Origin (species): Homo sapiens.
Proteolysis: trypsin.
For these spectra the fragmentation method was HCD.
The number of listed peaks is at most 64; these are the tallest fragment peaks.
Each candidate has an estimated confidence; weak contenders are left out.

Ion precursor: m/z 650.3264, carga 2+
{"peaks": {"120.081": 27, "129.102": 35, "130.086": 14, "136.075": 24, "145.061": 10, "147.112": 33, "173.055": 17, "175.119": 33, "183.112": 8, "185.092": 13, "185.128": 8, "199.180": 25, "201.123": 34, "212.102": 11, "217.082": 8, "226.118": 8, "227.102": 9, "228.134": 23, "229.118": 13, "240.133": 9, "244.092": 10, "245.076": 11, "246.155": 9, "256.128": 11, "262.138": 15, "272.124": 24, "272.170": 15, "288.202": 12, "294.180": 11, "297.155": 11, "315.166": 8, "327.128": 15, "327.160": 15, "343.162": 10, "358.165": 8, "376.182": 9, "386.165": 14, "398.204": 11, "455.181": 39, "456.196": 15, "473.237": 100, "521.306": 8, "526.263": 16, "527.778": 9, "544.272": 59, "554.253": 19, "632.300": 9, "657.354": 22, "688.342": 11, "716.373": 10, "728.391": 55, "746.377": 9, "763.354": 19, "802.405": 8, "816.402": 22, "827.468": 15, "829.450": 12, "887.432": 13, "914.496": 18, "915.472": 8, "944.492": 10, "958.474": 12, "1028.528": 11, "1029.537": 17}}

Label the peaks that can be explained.
y1 +K at 147.11 | y2 +D at 262.14 | y3 +N at 376.18 | y4 +P at 473.24 | y5 +A at 544.27 | y6 +I at 657.35 | y7 +A at 728.39 | y8 +V at 827.47 | y9 +S at 914.50 | y10 +N at 1028.53 | b2 +(carb)-DI at 272.12 | b3 +N at 386.17 | y1-H2O at 129.10 | y1-NH3 at 130.09 | y5-H2O at 526.26 | b4-H2O at 455.18 | b5-H2O at 554.25 | int AI at 185.13 | int PN at 212.10 | int IN at 228.13 | int INS-H2O at 297.16 | int INS at 315.17 | int PND at 327.13

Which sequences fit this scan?
1. (carb)-DINSVAIAPNDK | 99%

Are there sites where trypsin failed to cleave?
No.

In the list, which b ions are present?
b2 and b3.

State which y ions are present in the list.
y1, y2, y3, y4, y5, y6, y7, y8, y9 and y10.